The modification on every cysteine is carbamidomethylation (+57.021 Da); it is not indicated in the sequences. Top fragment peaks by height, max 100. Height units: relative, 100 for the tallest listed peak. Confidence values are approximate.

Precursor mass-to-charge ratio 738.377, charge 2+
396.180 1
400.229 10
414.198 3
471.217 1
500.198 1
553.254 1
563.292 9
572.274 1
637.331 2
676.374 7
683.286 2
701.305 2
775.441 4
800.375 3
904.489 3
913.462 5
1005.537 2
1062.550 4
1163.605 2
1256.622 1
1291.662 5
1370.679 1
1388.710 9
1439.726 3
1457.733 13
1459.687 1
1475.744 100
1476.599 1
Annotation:
y3+: 400.229
b4+: 414.198
b5+: 471.217
y4+: 563.292
b6+: 572.274
y11-H2O++: 637.331
y5+: 676.374
b7-H2O+: 683.286
b7+: 701.305
y6+: 775.441
b8+: 800.375
y7+: 904.489
b9+: 913.462
y8+: 1005.537
y9+: 1062.550
y10+: 1163.605
y11+: 1291.662
y12-H2O+: 1370.679
y12+: 1388.710
precursor+: 1475.744
Candidates: {"SPQTGTEVIYPQR": 0.99}
PTMs: none
Monoisotopic mass: 1474.7416 Da
Matched intensity: 89%
Backbone bonds with an ion: 10 of 12
Taxon: Akkermansia muciniphila
Neutral mass: 1474.739 Da
Residues the ladder does not order: P11-R13

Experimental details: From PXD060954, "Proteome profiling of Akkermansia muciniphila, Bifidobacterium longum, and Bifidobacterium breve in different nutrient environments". Derived from Akkermansia muciniphila ATCC BAA-835. Sample details: strain: ATCC BAA-835; treatment: monoculture; medium: BHI base medium; material: cell pellet; time: 24 h. Protein digestion was performed with trypsin. Instrument | timsTOF Pro.